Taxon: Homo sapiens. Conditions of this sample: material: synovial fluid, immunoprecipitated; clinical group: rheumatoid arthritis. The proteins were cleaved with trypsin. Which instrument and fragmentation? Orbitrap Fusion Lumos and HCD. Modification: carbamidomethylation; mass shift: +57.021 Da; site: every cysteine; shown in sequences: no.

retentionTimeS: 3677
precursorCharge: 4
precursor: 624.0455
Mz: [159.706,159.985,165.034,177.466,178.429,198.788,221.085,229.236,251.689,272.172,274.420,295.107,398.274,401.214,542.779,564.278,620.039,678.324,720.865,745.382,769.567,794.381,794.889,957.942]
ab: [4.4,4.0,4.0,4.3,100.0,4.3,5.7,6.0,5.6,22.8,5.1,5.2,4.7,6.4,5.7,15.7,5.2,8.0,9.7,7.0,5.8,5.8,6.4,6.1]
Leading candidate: DQTIRFDHVITNM[+15.9949]NNNYEPR (high)
Modifications: oxidation on M13
Intensity explained: 29%
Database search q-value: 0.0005
Protein match: Complement C1q subcomponent subunit B (C1QB, P02746)
Protein positions: 137-156
Measured neutral mass: 2492.153 Da
Assigned peaks:
272.172	y2
401.214	y3
564.278	y4
678.324	y5
720.865	b12 2+
794.381	b13 2+
794.889	b13 2+ M+1